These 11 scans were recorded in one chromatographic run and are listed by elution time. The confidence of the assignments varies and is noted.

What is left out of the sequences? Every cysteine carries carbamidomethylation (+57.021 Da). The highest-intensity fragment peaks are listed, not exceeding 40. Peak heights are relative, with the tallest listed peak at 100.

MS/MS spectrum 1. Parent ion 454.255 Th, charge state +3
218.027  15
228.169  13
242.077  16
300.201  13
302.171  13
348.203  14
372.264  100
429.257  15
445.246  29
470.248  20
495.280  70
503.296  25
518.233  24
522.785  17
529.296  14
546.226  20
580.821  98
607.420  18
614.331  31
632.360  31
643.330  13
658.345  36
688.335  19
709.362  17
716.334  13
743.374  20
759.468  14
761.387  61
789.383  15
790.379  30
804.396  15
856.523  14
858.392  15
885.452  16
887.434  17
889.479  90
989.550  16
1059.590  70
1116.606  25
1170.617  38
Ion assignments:
ion	m/z
y3 +PKK	372.264
y4 +M	503.296
y6 +EE	761.387
y7 +K	889.479
y7^2	445.246
y9 +AV	1059.590
y10^2 +T	580.821
b3 +TVT	302.171
y5-18	614.331
y6-18	743.374
int(VK)	228.169
Best match: TVTAVKEEMPKK [0.99]

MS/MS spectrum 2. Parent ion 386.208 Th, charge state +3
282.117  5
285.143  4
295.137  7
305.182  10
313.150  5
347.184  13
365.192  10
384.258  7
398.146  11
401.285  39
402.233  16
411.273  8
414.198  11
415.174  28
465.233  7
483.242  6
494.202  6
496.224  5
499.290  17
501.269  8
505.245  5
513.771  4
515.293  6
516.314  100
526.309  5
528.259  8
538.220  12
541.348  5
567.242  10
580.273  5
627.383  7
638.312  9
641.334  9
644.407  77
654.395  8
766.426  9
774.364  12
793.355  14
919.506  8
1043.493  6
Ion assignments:
ion	m/z
y3 +TGK	305.182
y4 +P	402.233
y7 +HIN	766.426
b4	528.259
b5 +I	641.334
Best match: INYHINPTGK [0.90]

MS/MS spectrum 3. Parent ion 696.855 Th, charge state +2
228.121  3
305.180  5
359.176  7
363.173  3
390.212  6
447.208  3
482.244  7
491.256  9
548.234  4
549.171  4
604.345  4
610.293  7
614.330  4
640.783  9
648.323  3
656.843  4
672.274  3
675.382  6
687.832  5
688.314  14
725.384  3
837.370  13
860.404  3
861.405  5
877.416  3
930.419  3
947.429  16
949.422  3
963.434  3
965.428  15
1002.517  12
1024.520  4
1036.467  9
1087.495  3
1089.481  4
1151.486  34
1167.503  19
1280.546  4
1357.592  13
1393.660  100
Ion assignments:
ion	m/z
y3 +TGK	305.180
y4 +W	491.256
y5 +L	604.345
y6 +A	675.382
y9 +NNV	1002.517
y12-18^2	614.330
b10-64	1024.520
precursor-18^2	687.832
Best match: M(ox)SGVNNVALWTGK [0.90]

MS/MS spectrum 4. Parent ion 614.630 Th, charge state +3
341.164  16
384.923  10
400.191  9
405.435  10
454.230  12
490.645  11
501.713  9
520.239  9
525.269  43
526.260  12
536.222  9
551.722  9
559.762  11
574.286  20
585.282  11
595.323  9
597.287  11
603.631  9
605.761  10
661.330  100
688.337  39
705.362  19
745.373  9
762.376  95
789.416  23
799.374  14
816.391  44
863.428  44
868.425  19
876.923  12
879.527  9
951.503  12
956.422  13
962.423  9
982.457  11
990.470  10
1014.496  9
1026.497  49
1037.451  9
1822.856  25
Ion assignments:
ion	m/z
y6	661.330
y7 +T	762.376
y8 +T	863.428
y9 +Y	1026.497
b5	525.269
b6 +Y	688.337
b7 +Q	816.391
y15-18^2	876.923
b7-17	799.374
b8-17	962.423
int(WGP)	341.164
int(PNEI)	454.230
int(NEIY)	520.239
Best match: APNEIYQYTTSSWGPK [0.90]

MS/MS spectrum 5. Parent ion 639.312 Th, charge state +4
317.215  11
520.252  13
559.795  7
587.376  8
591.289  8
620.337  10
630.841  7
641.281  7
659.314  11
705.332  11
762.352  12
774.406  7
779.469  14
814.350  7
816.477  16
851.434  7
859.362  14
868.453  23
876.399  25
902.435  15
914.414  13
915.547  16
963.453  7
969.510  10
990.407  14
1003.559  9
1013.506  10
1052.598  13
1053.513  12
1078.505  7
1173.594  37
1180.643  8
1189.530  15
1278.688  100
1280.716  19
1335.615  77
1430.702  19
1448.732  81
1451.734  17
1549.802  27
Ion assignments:
ion	m/z
y3 +GLK	317.215
y7	779.469
y9 +SH	1003.559
y10^2 +D	559.795
y13 +IGC	1448.732
y14^2 +V	774.406
b5	520.252
b6 +A	591.289
b7 +N	705.332
b8 +G	762.352
b9 +N	876.399
y12-18^2	659.314
y13-18	1430.702
b9-17	859.362
b10-17	990.407
Best match: GHPIDANGNMVIGCDSHTTFLGLK [0.99]

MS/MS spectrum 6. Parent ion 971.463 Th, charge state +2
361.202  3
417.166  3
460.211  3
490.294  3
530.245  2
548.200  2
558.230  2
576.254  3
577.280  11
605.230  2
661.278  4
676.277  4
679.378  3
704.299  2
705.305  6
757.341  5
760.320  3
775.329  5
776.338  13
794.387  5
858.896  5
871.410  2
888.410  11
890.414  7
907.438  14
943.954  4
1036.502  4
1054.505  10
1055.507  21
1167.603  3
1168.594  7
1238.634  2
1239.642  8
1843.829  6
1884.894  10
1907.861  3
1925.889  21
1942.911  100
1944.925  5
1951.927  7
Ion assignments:
ion	m/z
y4	490.294
y8	907.438
y9 +F	1054.505
y10 +I	1167.603
y11 +A	1238.634
b6	704.299
b7 +A	775.329
b8 +I	888.410
y8-17	890.414
y9-18	1036.502
b5-17	558.230
Best match: VQMTDEAIFNDTSETIK [0.90]

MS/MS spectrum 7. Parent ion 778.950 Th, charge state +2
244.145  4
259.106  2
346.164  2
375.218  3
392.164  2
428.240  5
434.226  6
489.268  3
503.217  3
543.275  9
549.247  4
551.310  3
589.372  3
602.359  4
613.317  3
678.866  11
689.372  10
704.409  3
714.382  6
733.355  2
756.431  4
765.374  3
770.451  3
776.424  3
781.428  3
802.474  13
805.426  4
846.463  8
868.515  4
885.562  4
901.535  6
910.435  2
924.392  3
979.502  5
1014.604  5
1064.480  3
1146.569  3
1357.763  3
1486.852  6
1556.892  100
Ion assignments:
ion	m/z
y3 +DLK	375.218
y4 +N	489.268
y5 +L	602.359
y6 +S	689.372
y7 +I	802.474
y8 +V	901.535
y9 +L	1014.604
y12 +EVD	1357.763
b5	543.275
b8 +LVI	868.515
precursor	1556.892
Best match: AKEVDLVISLNDLK [0.99]

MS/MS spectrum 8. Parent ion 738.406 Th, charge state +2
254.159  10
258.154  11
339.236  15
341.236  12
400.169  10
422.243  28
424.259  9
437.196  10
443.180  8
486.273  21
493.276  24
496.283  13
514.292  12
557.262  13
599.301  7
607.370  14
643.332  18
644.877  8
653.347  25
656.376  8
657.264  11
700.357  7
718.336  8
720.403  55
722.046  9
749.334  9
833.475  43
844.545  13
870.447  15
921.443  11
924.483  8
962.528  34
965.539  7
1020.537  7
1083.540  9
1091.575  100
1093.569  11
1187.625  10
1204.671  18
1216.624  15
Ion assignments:
ion	m/z
y3 +FQK	422.243
y4 +A	493.276
y6 +NI	720.403
y7 +I	833.475
y8 +E	962.528
y9 +E	1091.575
y10 +I	1204.671
y11^2 +T	653.347
b5	514.292
b6 +E	643.332
b8 +IN	870.447
y10-17	1187.625
b5-18	496.283
b9-18	965.539
Best match: AVTIEEINIAFQK [0.99]

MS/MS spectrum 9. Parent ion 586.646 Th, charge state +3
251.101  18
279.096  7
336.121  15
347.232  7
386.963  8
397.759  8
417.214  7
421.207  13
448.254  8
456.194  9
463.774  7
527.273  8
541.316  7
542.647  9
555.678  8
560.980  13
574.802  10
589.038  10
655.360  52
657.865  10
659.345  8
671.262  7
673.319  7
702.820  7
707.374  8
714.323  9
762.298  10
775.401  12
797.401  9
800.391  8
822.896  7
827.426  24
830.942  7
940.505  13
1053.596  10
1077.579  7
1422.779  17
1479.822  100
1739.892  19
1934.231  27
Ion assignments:
ion	m/z
y3 +ISK	347.232
y7	827.426
y8 +L	940.505
y9 +I	1053.596
y12^2 +GAQ	655.360
y13 +I	1422.779
y14 +G	1479.822
b2 +DY	279.096
b3 +G	336.121
b8-18	800.391
b15-18^2	797.401
a2	251.101
Best match: DYGIGAQILHDIDISK [0.90]

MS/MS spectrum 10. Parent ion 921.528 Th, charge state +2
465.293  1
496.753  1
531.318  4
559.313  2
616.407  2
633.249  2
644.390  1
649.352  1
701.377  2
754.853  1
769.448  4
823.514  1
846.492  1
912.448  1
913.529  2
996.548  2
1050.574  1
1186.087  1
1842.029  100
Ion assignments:
ion	m/z
y9	996.548
b5	531.318
b6 +L	644.390
b8 +TT	846.492
b10 +GF	1050.574
precursor	1842.029
Best match: KTSLTLTTGFTNLFLGK [0.90]

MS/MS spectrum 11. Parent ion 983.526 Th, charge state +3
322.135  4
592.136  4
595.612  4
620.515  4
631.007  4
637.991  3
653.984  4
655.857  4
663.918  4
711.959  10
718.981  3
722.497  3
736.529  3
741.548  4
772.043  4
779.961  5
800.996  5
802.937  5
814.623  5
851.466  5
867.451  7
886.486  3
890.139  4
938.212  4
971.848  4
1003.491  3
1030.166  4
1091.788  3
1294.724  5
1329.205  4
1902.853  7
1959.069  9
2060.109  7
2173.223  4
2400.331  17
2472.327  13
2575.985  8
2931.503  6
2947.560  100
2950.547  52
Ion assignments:
ion	m/z
y14^2	802.937
y17 +LLQ	1959.069
y18 +T	2060.109
y19 +L	2173.223
y22 +ANN	2472.327
Best match: EYALANNLTLLQPTNLKDESFLAELK [0.60]

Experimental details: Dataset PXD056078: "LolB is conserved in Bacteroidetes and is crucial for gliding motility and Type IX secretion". The sample under study is from Flavobacterium johnsoniae. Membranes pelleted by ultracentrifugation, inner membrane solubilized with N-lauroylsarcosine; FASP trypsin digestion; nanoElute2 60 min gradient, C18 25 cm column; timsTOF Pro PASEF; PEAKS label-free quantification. Proteins were cut into peptides with trypsin. Mass spectrometer used: timsTOF Pro.